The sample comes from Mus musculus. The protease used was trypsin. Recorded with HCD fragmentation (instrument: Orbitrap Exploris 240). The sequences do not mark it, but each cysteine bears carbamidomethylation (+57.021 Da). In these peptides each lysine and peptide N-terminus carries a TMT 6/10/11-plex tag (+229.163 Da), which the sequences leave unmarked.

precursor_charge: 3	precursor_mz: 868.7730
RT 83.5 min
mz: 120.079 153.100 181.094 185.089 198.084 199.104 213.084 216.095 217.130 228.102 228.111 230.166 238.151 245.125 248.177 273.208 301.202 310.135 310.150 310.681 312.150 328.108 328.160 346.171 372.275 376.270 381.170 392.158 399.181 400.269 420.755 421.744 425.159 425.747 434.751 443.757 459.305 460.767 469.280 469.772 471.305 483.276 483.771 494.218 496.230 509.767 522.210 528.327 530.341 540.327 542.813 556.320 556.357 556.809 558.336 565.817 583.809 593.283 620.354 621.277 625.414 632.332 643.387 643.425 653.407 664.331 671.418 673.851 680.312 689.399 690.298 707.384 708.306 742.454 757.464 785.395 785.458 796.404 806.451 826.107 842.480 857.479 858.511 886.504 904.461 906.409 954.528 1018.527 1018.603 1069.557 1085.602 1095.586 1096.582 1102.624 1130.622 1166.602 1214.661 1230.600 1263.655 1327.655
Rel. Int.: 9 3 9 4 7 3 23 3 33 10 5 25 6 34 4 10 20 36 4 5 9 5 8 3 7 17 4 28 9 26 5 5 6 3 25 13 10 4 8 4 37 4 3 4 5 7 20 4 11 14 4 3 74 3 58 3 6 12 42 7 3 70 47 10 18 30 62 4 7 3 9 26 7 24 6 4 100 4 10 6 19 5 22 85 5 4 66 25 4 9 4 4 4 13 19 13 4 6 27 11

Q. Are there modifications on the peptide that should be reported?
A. Yes, this peptide has oxidation on M10 and oxidation on M19.

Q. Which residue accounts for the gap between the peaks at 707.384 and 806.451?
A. The step is 99.067; valine (V) has residue mass 99.068 and matches it.

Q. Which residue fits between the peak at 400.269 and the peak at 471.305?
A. Spacing 71.036 -> alanine (A), residue mass 71.037.

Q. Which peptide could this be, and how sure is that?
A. AVASLNTPFM[Oxidation]PPDPDVSPM[Oxidation]K (confidence 0.99)

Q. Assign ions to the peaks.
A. 376.27 (y1) | 620.35 (y3) | 310.68 (y3^2) | 707.38 (y4) | 806.45 (y5) | 1018.53 (y7) | 509.77 (y7^2) | 1230.60 (y9) | 1327.66 (y10) | 664.33 (y10^2) | 301.20 (b1) | 400.27 (b2) | 471.31 (b3) | 558.34 (b4) | 671.42 (b5) | 785.46 (b6) | 886.50 (b7) | 1130.62 (b9) | 459.31 (y2-64) | 556.36 (y3-64) | 643.39 (y4-64) | 742.45 (y5-64) | 857.48 (y6-64) | 954.53 (y7-64) | 1069.56 (y8-64) | 1166.60 (y9-64) | 1263.66 (y10-64) | 632.33 (y10-64^2) | 540.33 (b4-18) | 653.41 (b5-18) | 273.21 (a1) | 372.28 (a2) | 530.34 (a4) | 643.43 (a5) | 757.46 (a6) | 858.51 (a7) | 1102.62 (a9) | 181.09 (int TP-18) | 185.09 (int SP) | 198.08 (int NT-18) | 199.10 (int TP) | 213.08 (int PD) | 216.10 (int NT) | 217.13 (int PF-28) | 245.13 (int PF) | 310.14 (int PPD) | 312.15 (int PDV) | 328.11 (int DPD) | 328.16 (int TPF-18) | 346.17 (int TPF) | 392.16 (int PFM[Oxidation]) | 399.18 (int PDVS) | 425.16 (int PDPD) | 496.23 (int PDVSP) | 522.21 (int PPDPD) | 621.28 (int PPDPDV) | 120.08 (imm F) | 230.17 (intact tag)